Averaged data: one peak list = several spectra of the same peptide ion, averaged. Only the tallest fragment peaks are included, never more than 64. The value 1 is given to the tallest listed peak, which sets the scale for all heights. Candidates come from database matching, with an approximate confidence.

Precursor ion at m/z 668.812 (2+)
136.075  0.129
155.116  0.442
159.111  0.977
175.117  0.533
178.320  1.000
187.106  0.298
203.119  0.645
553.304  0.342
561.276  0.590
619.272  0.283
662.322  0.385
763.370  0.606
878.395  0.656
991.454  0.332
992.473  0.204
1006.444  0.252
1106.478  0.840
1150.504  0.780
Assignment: SVGSQDTTGPMTR, probability 99%
Mods: none
Share of listed intensity explained: 55%
Cleavages seen: 7 of 12
Protein match: Aconitate hydratase B (acnB, P36683)
Protein positions: 410-422
Taxon: Escherichia coli
Explained peaks: a_2 159.111, y_1 175.117, b_2 187.106, y_5 561.276, y_6 662.322, y_7 763.370, y_8 878.395, y_9 1006.444, y_11 1150.504

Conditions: organism=Escherichia coli. Fragmentation: HCD.